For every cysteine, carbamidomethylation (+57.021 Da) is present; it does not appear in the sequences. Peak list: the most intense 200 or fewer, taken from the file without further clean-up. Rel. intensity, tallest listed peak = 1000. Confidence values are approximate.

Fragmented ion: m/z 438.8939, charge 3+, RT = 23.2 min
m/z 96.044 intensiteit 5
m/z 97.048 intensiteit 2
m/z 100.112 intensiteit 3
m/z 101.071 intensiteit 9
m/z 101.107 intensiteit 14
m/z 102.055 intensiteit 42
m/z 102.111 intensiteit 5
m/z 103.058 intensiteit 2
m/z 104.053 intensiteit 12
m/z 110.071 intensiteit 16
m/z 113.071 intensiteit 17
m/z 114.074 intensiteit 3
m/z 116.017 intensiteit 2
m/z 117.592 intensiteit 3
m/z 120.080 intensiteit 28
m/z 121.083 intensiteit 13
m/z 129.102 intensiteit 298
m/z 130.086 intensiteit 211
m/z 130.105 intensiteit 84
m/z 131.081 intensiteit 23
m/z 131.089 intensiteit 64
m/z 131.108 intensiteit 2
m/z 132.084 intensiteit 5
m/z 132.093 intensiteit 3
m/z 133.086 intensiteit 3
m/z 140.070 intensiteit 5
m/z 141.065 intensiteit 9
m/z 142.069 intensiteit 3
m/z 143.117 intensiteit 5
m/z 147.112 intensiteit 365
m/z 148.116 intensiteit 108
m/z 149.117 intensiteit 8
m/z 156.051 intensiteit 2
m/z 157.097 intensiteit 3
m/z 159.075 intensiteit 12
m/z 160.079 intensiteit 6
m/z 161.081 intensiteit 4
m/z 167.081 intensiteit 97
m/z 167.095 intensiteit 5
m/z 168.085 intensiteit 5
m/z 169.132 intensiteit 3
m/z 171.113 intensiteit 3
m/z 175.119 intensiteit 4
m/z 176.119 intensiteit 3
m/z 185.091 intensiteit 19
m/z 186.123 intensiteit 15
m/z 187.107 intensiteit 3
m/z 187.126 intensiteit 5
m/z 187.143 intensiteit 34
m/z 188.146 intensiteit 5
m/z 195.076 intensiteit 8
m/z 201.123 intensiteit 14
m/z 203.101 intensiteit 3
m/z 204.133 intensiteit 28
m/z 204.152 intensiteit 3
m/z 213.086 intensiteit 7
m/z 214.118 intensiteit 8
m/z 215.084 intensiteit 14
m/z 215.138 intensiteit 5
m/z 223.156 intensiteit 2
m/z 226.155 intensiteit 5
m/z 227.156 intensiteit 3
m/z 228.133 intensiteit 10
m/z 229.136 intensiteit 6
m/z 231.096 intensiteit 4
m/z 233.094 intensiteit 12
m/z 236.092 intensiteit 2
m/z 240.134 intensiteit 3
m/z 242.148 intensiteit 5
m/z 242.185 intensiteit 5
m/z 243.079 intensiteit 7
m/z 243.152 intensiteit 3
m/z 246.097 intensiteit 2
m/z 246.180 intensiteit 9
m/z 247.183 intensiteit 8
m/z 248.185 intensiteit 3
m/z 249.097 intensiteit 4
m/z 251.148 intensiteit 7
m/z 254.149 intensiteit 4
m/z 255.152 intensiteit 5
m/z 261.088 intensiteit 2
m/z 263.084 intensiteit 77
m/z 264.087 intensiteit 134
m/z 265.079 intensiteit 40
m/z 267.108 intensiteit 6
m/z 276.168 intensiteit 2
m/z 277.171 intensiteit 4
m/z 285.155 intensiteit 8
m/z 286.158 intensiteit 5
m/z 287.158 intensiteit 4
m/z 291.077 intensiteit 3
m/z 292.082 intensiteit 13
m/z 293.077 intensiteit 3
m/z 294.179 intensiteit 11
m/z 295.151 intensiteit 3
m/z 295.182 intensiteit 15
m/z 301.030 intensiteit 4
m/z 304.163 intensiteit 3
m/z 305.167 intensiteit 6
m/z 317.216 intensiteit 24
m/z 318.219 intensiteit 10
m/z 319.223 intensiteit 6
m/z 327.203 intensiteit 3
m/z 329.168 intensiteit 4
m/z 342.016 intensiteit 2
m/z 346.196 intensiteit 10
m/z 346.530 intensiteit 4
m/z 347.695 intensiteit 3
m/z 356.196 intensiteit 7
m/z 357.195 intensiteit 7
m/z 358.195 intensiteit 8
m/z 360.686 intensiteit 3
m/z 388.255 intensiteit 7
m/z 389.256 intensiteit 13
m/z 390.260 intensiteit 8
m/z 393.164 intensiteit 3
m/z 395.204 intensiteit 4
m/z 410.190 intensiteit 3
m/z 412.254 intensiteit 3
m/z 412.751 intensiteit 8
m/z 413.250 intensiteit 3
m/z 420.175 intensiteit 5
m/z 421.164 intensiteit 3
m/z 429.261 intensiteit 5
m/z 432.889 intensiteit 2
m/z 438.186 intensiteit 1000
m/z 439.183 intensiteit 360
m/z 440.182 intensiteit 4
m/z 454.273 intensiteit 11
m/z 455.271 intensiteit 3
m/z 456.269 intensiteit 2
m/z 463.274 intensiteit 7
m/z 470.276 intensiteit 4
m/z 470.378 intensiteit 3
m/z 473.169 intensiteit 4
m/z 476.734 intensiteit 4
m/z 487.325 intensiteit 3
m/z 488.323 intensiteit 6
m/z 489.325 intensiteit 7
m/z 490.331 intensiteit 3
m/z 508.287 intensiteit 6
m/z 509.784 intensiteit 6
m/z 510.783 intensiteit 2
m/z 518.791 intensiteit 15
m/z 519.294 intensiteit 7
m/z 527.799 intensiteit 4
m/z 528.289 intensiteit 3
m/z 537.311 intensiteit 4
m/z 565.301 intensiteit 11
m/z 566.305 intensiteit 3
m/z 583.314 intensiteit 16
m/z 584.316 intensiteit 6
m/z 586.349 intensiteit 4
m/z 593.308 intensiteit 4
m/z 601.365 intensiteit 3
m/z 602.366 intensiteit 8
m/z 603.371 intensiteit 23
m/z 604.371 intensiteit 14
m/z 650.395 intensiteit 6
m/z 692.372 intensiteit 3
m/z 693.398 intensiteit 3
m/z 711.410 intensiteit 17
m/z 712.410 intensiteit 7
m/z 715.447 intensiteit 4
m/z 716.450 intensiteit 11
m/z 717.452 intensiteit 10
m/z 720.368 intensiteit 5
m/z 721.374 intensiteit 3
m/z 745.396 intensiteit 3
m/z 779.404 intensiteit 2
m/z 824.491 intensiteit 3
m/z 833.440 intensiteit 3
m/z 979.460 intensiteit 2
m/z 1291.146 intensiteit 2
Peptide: EMETLKEHLGK
Estimated confidence: 99%
Next best: none
Modified residues: none
Formula: C56H95N15O19S
Theoretical neutral mass: 1313.6649 Da
Matched intensity: 38%
Bonds covered: 10 of 10
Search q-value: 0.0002
Neutral mass: 1313.660 Da
Peak annotations: 147.112 (y1); 204.133 (y2); 317.216 (y3); 454.273 (y4); 583.314 (y5); 711.410 (y6); 824.491 (y7); 412.751 (y7++); 463.274 (y8++); 527.799 (y9++); 593.308 (y10++); 261.088 (b2); 129.102 (y1-H2O); 130.086 (y1-NH3); 186.123 (y2-H2O); 187.107 (y2-NH3); 565.301 (y5-H2O); 693.398 (y6-H2O); 347.695 (y6-NH3++); 518.791 (y9-H2O++); 243.079 (b2-H2O); 473.169 (b4-H2O); 102.055 (a1); 233.094 (a2); 432.889 (precursor-H2O+++); 143.117 (int. LG-CO); 171.113 (int. LG); 187.143 (int. TL-CO); 203.101 (int. ET-CO); 213.086 (int. ET-H2O); 215.138 (int. TL); 223.156 (int. HL-CO); 231.096 (int. ET); 242.185 (int. LK); 249.097 (int. EH-H2O); 251.148 (int. HL); 267.108 (int. EH); 508.287 (int. LKEH); 101.107 (imm(K)); 104.053 (imm(M)); 110.071 (imm(H)); 103.058 (a1 M+1); 130.105 (y1-H2O M+1); 131.108 (y1-H2O M+2); 148.116 (y1 M+1); 187.126 (y2-H2O M+1); 188.146 (int. TL-CO M+1); 318.219 (y3 M+1); 413.250 (y7++ M+1); 519.294 (y9-H2O++ M+1); 566.305 (y5-H2O M+1); 584.316 (y5 M+1); 712.410 (y6 M+1)

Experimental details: The sample was prepared from Nitrospira moscoviensis. Recorded for this sample: run type: fraction series; strain: M-1; genome: NZ_CP011801.1; material: cells; medium: NOB mineral salts medium with nitrite; setting: membrane bioreactor, steady state; extract: soluble protein fraction, high pH reversed-phase fractionated; fraction: high pH fraction 3. The proteins were cleaved with trypsin. Acquired on Q Exactive.